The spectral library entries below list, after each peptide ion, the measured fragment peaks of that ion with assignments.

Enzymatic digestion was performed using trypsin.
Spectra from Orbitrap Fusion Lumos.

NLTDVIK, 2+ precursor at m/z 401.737
113.11   3
129.10   34 "y1-H2O"
130.09   34 "y1-NH3"
133.04   2
138.09   4
141.10   17
147.11   65 "y1"
152.11   3
155.12   27
166.09   5
175.12   2
183.11   30
185.16   7 "int(VI-CO)"
187.11   4 "int(DV-CO)"
200.14   100 "a2"
211.11   3 "b2-NH3"
213.16   3 "int(VI)"
215.10   5 "int(DV)"
215.14   3 "int(LT)"
217.08   23 "int(TD)"
217.13   2
228.13   8 "b2"
242.19   6 "y2-H2O"
249.12   3
260.20   59 "y2"
266.15   3
267.13   6
277.12   2
295.13   11
312.16   4 "b3-NH3"
316.15   61 "int(TDV)"
322.14   5
323.91   7
327.19   3
330.17   6 "int(LTD)"
340.15   6
349.71   3
359.26   23 "y3"
368.14   3
383.23   2
392.14   5
409.17   2
410.16   17
411.22   2
429.23   10 "int(LTDV)"
439.22   7
467.21   5
474.29   31 "y4"
481.23   11
491.21   2
509.22   24
557.33   3 "y5-H2O"
558.33   3
575.34   79 "y5"
585.32   6
622.31   2
670.41   2 "y6-H2O"
680.39   3
688.42   13 "y6"
698.40   9
708.39   11
725.41   3
750.40   6
768.41   33
Estimated confidence: 0.99